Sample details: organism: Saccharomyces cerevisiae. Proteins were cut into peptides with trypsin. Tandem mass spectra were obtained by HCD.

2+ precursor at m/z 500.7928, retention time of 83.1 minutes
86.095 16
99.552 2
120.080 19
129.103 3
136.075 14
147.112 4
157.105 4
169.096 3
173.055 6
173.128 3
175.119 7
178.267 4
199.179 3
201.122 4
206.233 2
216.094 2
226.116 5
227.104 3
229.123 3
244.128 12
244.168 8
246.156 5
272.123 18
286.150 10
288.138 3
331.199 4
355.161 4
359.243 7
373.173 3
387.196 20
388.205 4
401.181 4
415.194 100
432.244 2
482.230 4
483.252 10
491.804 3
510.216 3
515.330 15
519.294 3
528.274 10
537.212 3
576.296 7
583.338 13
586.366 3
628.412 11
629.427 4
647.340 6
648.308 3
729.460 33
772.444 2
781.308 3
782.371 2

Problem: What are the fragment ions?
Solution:
175.119 → y1
515.330 → y4
628.412 → y5
729.460 → y6
173.055 → b2
272.123 → b3
373.173 → b4
355.161 → b4-18
244.128 → a3
86.095 → immonium L/I

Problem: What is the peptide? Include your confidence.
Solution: N(+0.98)GVTLVQIR
Confidence: secure

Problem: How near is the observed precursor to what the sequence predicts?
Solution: Calculated m/z 500.7929 implies an error of -0.2 ppm.

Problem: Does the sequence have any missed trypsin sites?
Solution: No missed cleavages.

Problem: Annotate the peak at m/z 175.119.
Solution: m/z 175.119 = y1; the last residue (R), charge 1+.

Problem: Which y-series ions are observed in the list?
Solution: y1, y4, y5 and y6.